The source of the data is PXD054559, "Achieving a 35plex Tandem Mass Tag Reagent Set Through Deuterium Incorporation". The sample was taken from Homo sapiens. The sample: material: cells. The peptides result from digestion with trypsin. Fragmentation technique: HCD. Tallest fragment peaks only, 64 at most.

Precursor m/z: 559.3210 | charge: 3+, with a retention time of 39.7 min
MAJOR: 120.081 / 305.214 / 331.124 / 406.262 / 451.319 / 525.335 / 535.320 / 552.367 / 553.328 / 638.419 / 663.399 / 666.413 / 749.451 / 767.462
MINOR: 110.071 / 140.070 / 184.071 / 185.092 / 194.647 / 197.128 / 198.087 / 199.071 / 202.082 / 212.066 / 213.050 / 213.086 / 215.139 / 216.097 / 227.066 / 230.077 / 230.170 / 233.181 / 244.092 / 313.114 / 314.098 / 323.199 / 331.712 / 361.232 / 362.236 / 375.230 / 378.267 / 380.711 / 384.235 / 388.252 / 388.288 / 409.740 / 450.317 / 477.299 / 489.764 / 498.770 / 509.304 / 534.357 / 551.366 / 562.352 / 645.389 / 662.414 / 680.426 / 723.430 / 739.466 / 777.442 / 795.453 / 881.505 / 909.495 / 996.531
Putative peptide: [+304.2071]-TFLTNDQTK[+304.2071]
Confidence in the match: 0.99
PTMs: a TMTpro tag on the N-terminus and a TMTpro tag on K9; Calculated mass: 1674.9438 Da; Explained intensity: 84%; Bond coverage: 8 of 8; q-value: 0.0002; Order not fixed by the main ion series: none
Assigned peaks: 120.081 Imm-F, 197.128 internal-LT-H2O, 198.087 internal-TN-H2O, 202.082 internal-ND-CO, 215.139 internal-LT, 216.097 internal-TN, 230.077 internal-ND, 244.092 internal-DQ, 305.214 whole tag, 313.114 internal-TND-H2O, 331.124 internal-TND, 331.712 y3-H2O^2+, 378.267 a1, 406.262 b1, 451.319 y1, 525.335 a2, 534.357 y2-H2O, 535.320 b2-H2O, 552.367 y2, 553.328 b2, 638.419 a3, 662.414 y3-H2O, 663.399 y3-NH3, 666.413 b3, 680.426 y3, 739.466 a4, 749.451 b4-H2O, 767.462 b4, 777.442 y4-H2O, 795.453 y4, 881.505 b5, 909.495 y5, 996.531 b6